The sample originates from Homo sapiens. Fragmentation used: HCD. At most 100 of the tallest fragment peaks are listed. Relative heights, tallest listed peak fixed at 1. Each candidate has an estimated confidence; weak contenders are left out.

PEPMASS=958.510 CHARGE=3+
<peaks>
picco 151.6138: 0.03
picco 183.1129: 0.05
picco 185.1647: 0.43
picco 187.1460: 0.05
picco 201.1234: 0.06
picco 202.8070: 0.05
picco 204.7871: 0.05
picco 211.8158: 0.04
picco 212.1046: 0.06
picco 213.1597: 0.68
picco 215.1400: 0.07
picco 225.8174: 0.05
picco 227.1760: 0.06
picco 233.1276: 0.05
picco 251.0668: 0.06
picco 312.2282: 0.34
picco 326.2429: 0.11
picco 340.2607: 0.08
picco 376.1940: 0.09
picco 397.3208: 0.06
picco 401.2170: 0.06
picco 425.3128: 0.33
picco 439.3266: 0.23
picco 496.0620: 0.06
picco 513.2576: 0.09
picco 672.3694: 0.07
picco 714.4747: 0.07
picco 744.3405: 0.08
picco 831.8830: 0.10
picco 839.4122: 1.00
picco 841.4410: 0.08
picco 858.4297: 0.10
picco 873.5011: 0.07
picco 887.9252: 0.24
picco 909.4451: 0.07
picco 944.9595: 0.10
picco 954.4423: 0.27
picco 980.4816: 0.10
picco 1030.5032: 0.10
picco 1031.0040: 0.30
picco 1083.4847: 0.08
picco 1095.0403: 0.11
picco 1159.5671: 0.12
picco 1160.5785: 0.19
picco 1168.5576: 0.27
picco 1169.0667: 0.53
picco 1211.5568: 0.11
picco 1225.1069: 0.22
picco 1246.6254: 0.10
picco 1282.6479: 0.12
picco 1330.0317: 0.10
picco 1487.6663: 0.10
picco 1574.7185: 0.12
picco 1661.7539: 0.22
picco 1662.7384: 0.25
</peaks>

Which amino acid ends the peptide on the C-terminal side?
Residue: arginine (R).

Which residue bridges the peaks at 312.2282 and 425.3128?
The match is leucine or isoleucine (L/I): gap 113.0846, residue mass 113.0841.

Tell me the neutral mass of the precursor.
Mass (neutral) 2872.508 Da, computed as (m/z − 1.00728) × 3.

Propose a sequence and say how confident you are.
LVVLLFETALLSSGFSLEDPQTHSNR
Confidence: confident

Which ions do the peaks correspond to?
376.1940: y3, 513.2576: y4, 839.4122: y7, 954.4423: y8, 1083.4847: y9, 1487.6663: y13, 744.3405: y13++, 1574.7185: y14, 1661.7539: y15, 887.9252: y16++, 1030.5032: y19++, 1095.0403: y20++, 1168.5576: y21++, 1225.1069: y22++, 213.1597: b2, 312.2282: b3, 425.3128: b4, 1159.5671: y21-H2O++, 185.1647: a2, 397.3208: a4, 183.1129: internal LS-H2O, 201.1234: internal LS, 227.1760: internal LL, 326.2429: internal VLL, 1169.0667: y21++ 13C

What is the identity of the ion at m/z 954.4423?
m/z 954.4423 is identified as y8, representing the last 8 residues (DPQTHSNR), charge 1+.